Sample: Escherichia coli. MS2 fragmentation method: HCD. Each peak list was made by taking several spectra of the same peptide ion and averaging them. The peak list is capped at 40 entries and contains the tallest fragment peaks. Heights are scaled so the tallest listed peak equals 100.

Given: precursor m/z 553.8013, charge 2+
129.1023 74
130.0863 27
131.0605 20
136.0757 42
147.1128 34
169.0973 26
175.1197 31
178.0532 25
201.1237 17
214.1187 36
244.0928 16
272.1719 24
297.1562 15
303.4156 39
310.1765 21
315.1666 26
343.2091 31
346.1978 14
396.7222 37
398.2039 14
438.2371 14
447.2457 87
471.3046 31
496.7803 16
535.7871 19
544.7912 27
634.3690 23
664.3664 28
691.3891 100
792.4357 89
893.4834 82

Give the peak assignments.
- 136.0757: imm(Y)
- 169.0973: AP internal
- 175.1197: y1
- 201.1237: VT internal
- 214.1187: b3
- 272.1719: y2
- 297.1562: b4-H2O
- 315.1666: b4
- 343.2091: y3
- 346.1978: y6++
- 396.7222: y7++
- 398.2039: b5-H2O
- 438.2371: y8-H2O++
- 447.2457: y8++
- 471.3046: y4
- 496.7803: y9++
- 544.7912: precursor-H2O++
- 634.3690: y5
- 691.3891: y6
- 792.4357: y7
- 893.4834: y8

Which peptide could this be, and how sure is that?
GGVTTGYKAPR
Reliability: 0.99

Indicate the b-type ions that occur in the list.
b3 and b4.